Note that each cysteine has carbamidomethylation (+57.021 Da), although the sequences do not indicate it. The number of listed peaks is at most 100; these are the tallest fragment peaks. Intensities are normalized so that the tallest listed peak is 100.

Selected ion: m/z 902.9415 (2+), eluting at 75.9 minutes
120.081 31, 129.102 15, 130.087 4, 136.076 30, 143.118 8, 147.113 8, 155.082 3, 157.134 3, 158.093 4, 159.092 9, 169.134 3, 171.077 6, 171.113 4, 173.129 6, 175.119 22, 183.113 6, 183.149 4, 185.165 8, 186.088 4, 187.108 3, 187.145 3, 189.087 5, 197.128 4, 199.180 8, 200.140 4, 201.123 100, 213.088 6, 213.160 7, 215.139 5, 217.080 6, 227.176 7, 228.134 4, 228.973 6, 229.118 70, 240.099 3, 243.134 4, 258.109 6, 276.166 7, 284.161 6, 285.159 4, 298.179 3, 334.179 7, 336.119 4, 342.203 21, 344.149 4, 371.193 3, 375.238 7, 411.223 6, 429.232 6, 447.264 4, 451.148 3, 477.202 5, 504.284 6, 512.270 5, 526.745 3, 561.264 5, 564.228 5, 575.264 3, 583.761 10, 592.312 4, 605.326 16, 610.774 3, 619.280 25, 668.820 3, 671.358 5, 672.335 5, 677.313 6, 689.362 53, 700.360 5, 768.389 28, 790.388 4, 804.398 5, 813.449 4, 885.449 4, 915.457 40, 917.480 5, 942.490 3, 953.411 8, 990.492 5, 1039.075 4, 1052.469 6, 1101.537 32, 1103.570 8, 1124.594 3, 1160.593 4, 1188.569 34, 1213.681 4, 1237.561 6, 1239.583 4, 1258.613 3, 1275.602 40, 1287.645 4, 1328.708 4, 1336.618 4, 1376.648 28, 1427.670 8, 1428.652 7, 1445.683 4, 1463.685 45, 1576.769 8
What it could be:
- DILSTSSWFYTEVTR, probability 0.99
Error: +0.3 ppm
Cleavages seen: 12 of 14
Stretches of unproven order: D1-I2, T11-E12
Explained peaks:
- a2, 201.12
- b2, 229.12
- y12, 1463.69
- y7, 915.46
- y10, 1275.60
- y9, 1188.57
- y8, 1101.54
- imm. F, 120.08
- imm. Y, 136.08
- y11, 1376.65
- y6, 768.39
- y1, 175.12
- b3, 342.20
- y5, 605.33
- imm. W, 159.09
- y13, 1576.77
- int. IL-CO, 199.18
- int. IL, 227.18
- y3, 375.24
- y2, 276.17
- b4-H2O, 411.22
- b4, 429.23
- int. ST-H2O, 171.08
- b5-H2O, 512.27
- int. ST, 189.09
- y12-H2O, 1445.68
- y1-NH3, 158.09

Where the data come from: Recorded for this sample: organism: Metallosphaera javensis and Candidatus Micrarchaeota ARM-1; material: whole cells; treatment: co-culture with symbiont ARM-1. For digestion, trypsin was used. Instrument: Orbitrap Exploris 480; fragmentation: HCD.